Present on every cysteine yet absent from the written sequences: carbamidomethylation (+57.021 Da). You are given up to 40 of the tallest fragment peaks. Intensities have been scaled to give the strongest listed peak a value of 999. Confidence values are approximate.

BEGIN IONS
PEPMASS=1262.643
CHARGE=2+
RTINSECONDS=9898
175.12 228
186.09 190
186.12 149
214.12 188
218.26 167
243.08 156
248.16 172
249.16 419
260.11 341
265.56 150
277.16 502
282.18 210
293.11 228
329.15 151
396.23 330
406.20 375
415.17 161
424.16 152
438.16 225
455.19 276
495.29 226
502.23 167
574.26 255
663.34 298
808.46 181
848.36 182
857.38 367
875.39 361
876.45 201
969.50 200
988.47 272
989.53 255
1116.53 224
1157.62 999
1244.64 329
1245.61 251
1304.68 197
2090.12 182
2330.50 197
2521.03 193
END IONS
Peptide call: LYEMQANGSLLFPAINVNDSVTK (confidence 0.90)
Modifications: none; Molecular formula: C112H178N28O36S; Theoretical neutral mass: 2523.2679 Da; Explained intensity: 44%; Cleavages seen: 8 of 22; Protein: Adenosylhomocysteinase (CHLRE_03g204250v5, A8IXE0); Measured neutral mass: 2523.271 Da
Marked peaks: 1157.62 y11 | 277.16 b2 | 249.16 a2 | 406.20 b3 | 396.23 internal PAIN | 663.34 y6 | 989.53 y9 | 495.29 internal PAINV | 282.18 internal PAI | 876.45 y8 | 1304.68 y12 | 248.16 y2 | 424.16 internal YEM | 329.15 internal VND

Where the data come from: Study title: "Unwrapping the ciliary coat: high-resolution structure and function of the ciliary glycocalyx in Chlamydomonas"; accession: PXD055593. Taxonomy: Chlamydomonas reinhardtii. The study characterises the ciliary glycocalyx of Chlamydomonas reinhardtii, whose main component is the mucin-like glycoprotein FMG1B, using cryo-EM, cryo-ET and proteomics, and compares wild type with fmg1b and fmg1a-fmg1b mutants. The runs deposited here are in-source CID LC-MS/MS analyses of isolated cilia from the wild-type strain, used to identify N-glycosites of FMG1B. The sample: strain: M32; genotype: wild type; material: isolated cilia. Proteins were proteolysed with trypsin. Recorded with HCD fragmentation (instrument: Q Exactive HF).